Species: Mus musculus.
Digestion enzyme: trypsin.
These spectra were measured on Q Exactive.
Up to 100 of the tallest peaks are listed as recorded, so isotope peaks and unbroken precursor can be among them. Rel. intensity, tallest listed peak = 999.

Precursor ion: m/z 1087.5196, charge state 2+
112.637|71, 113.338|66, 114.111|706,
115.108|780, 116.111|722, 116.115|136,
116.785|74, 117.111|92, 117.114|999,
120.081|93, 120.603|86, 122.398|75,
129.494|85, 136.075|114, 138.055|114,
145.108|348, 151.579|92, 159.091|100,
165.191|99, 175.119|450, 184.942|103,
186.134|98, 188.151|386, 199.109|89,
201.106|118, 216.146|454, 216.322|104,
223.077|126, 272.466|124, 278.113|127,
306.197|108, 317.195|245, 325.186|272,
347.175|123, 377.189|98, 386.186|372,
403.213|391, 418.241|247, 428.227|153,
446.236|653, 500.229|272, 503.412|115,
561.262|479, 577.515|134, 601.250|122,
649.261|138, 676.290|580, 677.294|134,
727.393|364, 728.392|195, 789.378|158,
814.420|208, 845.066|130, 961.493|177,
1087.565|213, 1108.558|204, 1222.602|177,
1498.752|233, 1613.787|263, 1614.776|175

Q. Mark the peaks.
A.
175.119,y1 +R
403.213,y3 +PM
727.393,y6 +PLN
814.420,y7 +S
961.493,y8 +F
1108.558,y9 +F
1222.602,y10 +N
1498.752,y12 +IY
1613.787,y13 +D
216.146,b1 +[+144.1021]-A
317.195,b2 +T
446.236,b3 +E
561.262,b4 +N[+0.9840]
676.290,b5 +D
789.378,b6 +I
386.186,y3-NH3
500.229,y4-NH3
428.227,b3-H2O
188.151,a1
418.241,a3
278.113,internal-YN
325.186,internal-PLN
120.081,imm. F
136.075,imm. Y
145.108,tag ion
114.111,tag reporter
115.108,tag reporter
116.111,tag reporter
116.115,tag reporter
117.111,tag reporter
117.114,tag reporter
677.294,b5 M+1
728.392,y6 M+1

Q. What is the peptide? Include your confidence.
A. [+144.1021]-ATEN[+0.9840]DIYNFFSPLNPMR - confident, 99%